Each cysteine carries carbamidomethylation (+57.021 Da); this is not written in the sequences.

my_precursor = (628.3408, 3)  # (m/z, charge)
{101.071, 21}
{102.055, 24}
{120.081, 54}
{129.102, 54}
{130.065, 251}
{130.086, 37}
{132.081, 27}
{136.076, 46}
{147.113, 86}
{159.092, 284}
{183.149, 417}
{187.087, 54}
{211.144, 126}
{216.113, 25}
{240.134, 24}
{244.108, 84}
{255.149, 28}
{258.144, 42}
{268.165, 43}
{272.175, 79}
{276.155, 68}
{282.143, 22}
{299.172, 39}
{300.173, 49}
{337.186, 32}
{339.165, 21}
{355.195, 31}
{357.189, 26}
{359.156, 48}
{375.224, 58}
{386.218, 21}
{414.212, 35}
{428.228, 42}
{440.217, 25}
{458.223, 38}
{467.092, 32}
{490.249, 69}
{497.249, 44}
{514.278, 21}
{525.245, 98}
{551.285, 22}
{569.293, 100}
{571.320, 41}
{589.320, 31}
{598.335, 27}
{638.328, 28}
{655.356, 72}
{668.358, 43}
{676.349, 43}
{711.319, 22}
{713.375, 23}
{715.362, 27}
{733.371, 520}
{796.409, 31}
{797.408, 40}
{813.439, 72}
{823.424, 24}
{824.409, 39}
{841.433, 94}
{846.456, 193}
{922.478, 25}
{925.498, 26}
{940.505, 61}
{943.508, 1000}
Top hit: WLQGLGWVPIGSVDVEK
Probability: 0.50
Other candidates: WLQGIGWVPIGSVDVEK (0.50)
These differ only by I and L, which have the same mass.
Peak assignments, assuming the first:
101.071,imm. Q
102.055,imm. E
129.102,y1-H2O
130.086,y1-NH3
147.113,y1
159.092,imm. W
183.149,PI-CO internal
211.144,PI internal
216.113,GW-CO internal
244.108,GW internal
258.144,y2-H2O
268.165,PIG internal
272.175,a2
276.155,y2
299.172,LQG internal
300.173,b2
355.195,PIGS internal
357.189,LGW internal
359.156,GSVD internal
375.224,y3
414.212,GLGW internal
428.228,b3
490.249,y4
569.293,PIGSVD internal
589.320,y5
598.335,b5
638.328,b6-NH3
655.356,b6
676.349,y6
715.362,y7-H2O
733.371,y7
813.439,a7
823.424,b7-H2O
824.409,b7-NH3
841.433,b7
846.456,y8
925.498,y9-H2O
940.505,b8
943.508,y9

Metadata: Biological source: Danio rerio. Proteins were subjected to digestion with trypsin. Run on Q Exactive. Fragment m/z values are singly charged equivalents where a charge could be assigned, and as recorded otherwise.